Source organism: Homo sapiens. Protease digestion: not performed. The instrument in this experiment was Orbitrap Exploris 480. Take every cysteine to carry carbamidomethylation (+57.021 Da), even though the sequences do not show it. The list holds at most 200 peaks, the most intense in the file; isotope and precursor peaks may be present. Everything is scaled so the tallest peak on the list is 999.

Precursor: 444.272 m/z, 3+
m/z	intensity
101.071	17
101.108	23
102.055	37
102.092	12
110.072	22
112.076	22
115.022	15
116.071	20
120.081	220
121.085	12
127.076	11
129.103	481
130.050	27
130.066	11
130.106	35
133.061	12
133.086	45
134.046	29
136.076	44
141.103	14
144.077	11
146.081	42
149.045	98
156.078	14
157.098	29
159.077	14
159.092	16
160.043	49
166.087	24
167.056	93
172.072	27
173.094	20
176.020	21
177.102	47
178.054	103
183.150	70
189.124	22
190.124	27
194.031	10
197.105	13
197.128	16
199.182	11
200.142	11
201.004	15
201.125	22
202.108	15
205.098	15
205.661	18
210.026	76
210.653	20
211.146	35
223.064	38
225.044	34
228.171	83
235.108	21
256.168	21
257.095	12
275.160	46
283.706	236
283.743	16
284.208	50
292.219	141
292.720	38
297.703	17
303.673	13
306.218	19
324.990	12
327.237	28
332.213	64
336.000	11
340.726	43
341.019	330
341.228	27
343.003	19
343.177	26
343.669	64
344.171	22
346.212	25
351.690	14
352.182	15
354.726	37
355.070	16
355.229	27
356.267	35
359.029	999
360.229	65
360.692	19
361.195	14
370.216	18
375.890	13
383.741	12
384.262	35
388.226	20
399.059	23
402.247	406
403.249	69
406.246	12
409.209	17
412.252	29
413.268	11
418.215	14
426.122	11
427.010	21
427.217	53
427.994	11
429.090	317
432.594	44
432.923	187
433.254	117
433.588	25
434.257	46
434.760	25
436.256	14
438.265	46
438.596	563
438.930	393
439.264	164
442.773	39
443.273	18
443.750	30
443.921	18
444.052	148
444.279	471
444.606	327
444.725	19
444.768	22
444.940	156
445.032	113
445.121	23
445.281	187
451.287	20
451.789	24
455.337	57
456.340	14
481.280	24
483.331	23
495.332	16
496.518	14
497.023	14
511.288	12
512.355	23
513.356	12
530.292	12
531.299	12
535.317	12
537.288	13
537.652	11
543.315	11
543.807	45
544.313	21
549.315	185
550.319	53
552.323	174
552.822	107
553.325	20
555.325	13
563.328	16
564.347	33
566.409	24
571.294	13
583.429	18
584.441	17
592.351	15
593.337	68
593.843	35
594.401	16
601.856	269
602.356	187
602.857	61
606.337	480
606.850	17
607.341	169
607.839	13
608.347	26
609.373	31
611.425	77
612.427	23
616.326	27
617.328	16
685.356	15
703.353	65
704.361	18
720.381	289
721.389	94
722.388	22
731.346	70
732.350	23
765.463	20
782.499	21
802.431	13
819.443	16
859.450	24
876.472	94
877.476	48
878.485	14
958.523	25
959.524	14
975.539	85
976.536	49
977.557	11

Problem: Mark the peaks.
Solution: {"438.60": "p-NH3^3+", "129.10": "internal VG-CO", "606.34": "y6", "402.25": "y4", "438.93": "p-NH3^3+ M+1", "720.38": "y7", "601.86": "y12^2+", "120.08": "imm. F", "602.36": "y12^2+ M+1", "549.32": "y5", "552.32": "y11^2+", "607.34": "y6 M+1", "439.26": "p-NH3^3+ M+2", "552.82": "y11^2+ M+1", "721.39": "y7 M+1", "876.47": "y9", "975.54": "y10", "228.17": "b2", "611.43": "b6", "403.25": "y4 M+1", "593.34": "y12-NH3^2+", "703.35": "y7-NH3", "602.86": "y12^2+ M+2", "455.34": "b4", "550.32": "y5 M+1", "976.54": "y10 M+1", "877.48": "y9 M+1", "177.10": "internal GF-CO", "275.16": "y5^2+", "438.27": "p-H2O^3+", "543.81": "y11-NH3^2+", "354.73": "b7-NH3^2+", "384.26": "internal VKVG", "211.15": "b2-NH3", "356.27": "b3", "593.84": "y12-NH3^2+ M+1", "130.11": "internal VG-CO M+1", "157.10": "internal VG", "327.24": "internal VKV", "355.23": "b7-NH3^2+ M+1", "172.07": "internal NG", "608.35": "y6 M+2", "958.52": "y10-NH3", "859.45": "y9-NH3", "612.43": "b6 M+1", "512.36": "b5", "101.11": "a1", "722.39": "y7 M+2", "189.12": "y2", "782.50": "b8", "256.17": "internal VGV", "544.31": "y11-NH3^2+ M+1", "765.46": "b8-NH3", "553.33": "y11^2+ M+2", "360.69": "y7^2+", "306.22": "b6^2+", "583.43": "a6", "704.36": "y7-NH3 M+1", "297.70": "b6-NH3^2+", "594.40": "b6-NH3", "819.44": "y8", "495.33": "b5-NH3", "563.33": "b11-NH3^2+", "205.10": "internal GF", "352.18": "y7-NH3^2+", "456.34": "b4 M+1", "959.52": "y10-NH3 M+1", "361.20": "y7^2+ M+1", "878.49": "y9 M+2", "303.67": "y6^2+", "802.43": "y8-NH3", "513.36": "b5 M+1", "121.09": "imm. F M+1", "144.08": "internal NG-CO"}

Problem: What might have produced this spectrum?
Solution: KVKVGVNGFGRIG (99%)

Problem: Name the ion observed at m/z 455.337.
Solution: The signal at m/z 455.337 is annotated b4: the first 4 residues (KVKV), charge 1+.

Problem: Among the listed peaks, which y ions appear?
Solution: y2, y4, y5, y6, y7, y8, y9, y10, y11 and y12.